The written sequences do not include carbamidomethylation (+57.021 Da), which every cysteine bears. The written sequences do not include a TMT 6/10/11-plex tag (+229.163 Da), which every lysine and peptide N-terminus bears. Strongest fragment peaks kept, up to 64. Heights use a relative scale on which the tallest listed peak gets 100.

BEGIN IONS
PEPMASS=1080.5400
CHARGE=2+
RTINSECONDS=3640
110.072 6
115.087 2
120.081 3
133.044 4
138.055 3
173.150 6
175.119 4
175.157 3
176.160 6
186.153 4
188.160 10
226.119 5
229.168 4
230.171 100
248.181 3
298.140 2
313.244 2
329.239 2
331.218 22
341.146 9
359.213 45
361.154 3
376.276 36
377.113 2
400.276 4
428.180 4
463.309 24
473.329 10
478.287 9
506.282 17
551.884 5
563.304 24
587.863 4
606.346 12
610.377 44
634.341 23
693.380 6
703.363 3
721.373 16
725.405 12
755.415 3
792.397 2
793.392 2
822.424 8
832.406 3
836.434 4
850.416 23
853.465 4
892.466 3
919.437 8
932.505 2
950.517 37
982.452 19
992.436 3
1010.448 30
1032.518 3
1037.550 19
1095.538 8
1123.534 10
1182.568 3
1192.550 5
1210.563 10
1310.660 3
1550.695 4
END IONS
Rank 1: EFGASECISPQDFSK (0.99)
Modifications: only the fixed ones | Elemental formula: C89[13C]8H148N20[15N]2O31S | Theoretical neutral mass: 2159.0611 Da | Precursor error: +2.0 ppm | Species: Mus musculus | Observed mass: 2159.065 Da | Order not shown by the fragments: none
Peak annotations: 120.081 -> immonium F; 133.044 -> immonium C(cam); 226.119 -> int. PQ; 230.171 -> intact tag; 331.218 -> a1; 341.146 -> int. PQD; 359.213 -> b1; 361.154 -> int. CIS; 376.276 -> y1; 377.113 -> int. SEC; 428.180 -> int. SPQD; 463.309 -> y2; 478.287 -> a2; 506.282 -> b2; 563.304 -> b3; 606.346 -> a4; 610.377 -> y3; 634.341 -> b4; 693.380 -> a5; 703.363 -> b5-H2O; 721.373 -> b5; 725.405 -> y4; 822.424 -> a6; 832.406 -> b6-H2O; 836.434 -> y5-NH3; 850.416 -> b6; 853.465 -> y5; 932.505 -> y6-H2O; 950.517 -> y6; 982.452 -> a7; 992.436 -> b7-H2O; 1010.448 -> b7; 1037.550 -> y7; 1095.538 -> a8; 1123.534 -> b8; 1182.568 -> a9; 1192.550 -> b9-H2O; 1210.563 -> b9; 1310.660 -> y9; 1550.695 -> b12

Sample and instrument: The sample was taken from Mus musculus. Conditions of this sample: material: skeletal muscle. Peptides were generated by digestion with trypsin. What were the spectra measured on? Q Exactive HF.